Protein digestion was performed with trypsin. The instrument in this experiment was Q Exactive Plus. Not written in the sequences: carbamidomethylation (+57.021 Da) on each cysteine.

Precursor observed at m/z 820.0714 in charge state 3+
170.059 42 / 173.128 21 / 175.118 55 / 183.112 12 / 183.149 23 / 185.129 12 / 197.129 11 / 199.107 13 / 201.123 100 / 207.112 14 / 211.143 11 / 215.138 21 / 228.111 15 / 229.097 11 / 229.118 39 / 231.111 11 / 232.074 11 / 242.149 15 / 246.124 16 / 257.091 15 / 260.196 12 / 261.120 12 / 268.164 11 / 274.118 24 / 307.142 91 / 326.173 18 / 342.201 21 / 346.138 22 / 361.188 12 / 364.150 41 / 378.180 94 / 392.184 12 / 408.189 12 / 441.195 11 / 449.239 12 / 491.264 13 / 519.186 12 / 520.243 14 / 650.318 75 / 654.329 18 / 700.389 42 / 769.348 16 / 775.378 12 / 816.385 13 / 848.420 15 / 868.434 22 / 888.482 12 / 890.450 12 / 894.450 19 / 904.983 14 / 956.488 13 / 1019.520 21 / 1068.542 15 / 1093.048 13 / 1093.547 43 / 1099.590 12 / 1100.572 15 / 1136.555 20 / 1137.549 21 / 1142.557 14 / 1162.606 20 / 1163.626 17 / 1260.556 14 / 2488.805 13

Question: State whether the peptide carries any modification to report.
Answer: No modification to report.

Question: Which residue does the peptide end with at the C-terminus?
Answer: Lysine, written K.

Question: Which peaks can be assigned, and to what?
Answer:
* 307.142 = y2 +CK
* 378.180 = y3 +A
* 491.264 = y4 +I
* 654.329 = y5 +Y
* 769.348 = y6 +D
* 868.434 = y7 +V
* 1068.542 = y9 +SL
* 1019.520 = y17^2+
* 1093.048 = y18^2+ +F
* 1136.555 = y19^2+ +S
* 274.118 = b2 +WS
* 1163.626 = y10-H2O
* 1260.556 = b10-NH3
* 246.124 = a2
* 392.184 = int DYI

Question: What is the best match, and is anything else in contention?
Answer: WSFDDIEIRDISLVDYIACK - 99%

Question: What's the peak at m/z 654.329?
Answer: The annotation at m/z 654.329 is y5, which stands for the last 5 residues (YIACK), charge 1+.